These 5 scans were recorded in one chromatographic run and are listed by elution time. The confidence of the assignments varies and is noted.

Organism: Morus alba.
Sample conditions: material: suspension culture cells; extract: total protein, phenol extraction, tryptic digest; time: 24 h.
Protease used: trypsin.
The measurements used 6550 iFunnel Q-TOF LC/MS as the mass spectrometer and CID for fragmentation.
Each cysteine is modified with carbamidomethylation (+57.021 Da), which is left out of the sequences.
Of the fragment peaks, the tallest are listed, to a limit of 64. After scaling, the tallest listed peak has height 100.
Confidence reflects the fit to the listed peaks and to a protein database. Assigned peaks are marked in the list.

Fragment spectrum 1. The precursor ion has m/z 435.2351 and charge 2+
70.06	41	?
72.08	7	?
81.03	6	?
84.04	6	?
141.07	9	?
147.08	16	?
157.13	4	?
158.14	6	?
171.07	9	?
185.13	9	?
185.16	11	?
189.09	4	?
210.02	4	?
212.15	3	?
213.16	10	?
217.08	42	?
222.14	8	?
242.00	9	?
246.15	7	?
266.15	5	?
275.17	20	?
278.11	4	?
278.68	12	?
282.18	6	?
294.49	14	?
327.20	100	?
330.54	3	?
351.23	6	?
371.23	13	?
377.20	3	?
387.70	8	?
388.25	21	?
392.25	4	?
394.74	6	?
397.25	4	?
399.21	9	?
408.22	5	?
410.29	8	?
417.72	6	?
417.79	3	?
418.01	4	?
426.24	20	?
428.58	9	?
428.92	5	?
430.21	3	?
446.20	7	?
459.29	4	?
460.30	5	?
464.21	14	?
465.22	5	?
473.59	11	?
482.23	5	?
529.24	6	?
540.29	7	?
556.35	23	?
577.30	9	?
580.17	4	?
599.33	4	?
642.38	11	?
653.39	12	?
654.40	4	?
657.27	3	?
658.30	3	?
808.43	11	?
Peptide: not identified

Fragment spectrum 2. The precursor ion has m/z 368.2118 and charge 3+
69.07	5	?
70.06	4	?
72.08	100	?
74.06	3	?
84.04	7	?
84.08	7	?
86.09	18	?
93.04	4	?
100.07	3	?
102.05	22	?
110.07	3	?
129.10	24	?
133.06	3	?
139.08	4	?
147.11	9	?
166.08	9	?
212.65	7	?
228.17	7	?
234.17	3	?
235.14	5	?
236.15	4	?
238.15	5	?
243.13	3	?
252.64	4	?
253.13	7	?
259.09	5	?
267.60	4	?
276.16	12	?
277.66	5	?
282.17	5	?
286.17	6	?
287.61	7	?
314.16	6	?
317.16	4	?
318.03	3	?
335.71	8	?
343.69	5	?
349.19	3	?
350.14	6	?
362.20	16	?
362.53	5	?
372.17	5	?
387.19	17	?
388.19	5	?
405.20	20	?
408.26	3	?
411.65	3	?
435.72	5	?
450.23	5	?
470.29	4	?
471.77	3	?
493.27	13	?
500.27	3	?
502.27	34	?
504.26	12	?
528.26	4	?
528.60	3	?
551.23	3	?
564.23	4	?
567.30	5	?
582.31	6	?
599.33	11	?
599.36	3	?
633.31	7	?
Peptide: none found

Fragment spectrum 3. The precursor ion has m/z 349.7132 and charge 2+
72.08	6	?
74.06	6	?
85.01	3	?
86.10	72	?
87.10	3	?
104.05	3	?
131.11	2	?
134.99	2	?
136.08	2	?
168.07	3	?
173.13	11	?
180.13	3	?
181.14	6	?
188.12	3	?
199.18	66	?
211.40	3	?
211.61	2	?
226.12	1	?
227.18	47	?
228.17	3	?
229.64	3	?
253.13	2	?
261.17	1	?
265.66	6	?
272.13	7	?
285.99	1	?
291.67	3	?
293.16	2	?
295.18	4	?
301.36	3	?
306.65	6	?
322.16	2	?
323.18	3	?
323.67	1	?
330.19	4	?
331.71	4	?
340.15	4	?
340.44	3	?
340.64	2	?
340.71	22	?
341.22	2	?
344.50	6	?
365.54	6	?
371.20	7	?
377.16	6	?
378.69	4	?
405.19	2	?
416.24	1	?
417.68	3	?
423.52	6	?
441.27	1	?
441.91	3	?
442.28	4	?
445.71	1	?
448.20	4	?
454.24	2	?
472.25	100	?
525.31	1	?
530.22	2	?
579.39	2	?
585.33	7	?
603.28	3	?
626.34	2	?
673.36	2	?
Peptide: unknown

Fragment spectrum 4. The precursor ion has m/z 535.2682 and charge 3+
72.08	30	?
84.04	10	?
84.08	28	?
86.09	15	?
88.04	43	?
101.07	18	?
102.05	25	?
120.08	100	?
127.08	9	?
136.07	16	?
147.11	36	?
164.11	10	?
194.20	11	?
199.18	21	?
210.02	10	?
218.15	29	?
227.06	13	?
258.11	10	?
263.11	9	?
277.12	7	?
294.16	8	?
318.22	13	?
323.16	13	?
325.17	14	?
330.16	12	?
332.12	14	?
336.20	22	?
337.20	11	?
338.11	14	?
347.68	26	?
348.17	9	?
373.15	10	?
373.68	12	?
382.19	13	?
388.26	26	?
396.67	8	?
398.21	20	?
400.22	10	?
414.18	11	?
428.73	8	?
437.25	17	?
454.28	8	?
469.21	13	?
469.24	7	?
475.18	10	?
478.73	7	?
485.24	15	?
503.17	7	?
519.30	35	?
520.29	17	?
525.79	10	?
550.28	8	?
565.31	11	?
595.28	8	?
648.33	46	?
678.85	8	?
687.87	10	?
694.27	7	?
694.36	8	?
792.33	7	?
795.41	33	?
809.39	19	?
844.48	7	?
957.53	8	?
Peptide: no confident match

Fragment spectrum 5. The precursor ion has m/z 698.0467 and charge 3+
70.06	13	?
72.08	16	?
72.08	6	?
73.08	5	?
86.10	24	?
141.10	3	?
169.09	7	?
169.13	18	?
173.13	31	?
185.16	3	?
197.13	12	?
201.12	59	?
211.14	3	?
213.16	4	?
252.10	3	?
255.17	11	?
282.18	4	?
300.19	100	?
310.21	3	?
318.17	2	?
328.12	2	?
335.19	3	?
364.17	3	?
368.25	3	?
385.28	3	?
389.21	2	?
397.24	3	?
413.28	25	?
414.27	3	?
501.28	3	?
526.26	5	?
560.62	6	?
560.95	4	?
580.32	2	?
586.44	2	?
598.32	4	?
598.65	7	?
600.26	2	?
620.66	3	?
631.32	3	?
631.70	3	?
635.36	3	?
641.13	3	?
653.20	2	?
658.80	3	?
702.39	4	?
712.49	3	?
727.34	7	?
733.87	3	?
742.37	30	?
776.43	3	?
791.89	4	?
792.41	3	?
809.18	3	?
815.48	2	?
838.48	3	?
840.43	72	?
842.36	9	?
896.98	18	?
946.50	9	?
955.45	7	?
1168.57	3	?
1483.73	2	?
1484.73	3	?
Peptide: none found